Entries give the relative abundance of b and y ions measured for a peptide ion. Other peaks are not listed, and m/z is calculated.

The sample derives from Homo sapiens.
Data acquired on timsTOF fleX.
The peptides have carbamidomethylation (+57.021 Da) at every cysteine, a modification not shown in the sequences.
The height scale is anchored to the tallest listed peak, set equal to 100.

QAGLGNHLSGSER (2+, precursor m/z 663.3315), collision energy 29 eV
535.247 97 y5
648.331 67 y6
678.332 100 b7
785.390 14 y7
899.433 59 y8
956.454 98 y9

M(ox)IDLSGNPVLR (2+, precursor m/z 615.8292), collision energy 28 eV
261.127 34 b2
376.154 43 b3
484.324 20 y4
489.238 76 b4
576.270 40 b5
598.367 53 y5
655.389 78 y6
742.421 70 y7
747.334 27 b7
855.505 57 y8
970.532 100 y9
1083.616 27 y10

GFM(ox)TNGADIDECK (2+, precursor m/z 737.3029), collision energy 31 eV
352.133 83 b3
436.186 17 y3
453.180 84 b4
551.213 45 y4
567.223 60 b5
624.245 16 b6
664.297 17 y5
695.282 79 b7
779.324 59 y6
810.309 66 b8
850.361 83 y7
907.383 59 y8
923.393 47 b9
1021.425 100 y9
1122.473 62 y10
1167.462 41 b11
1269.509 100 y11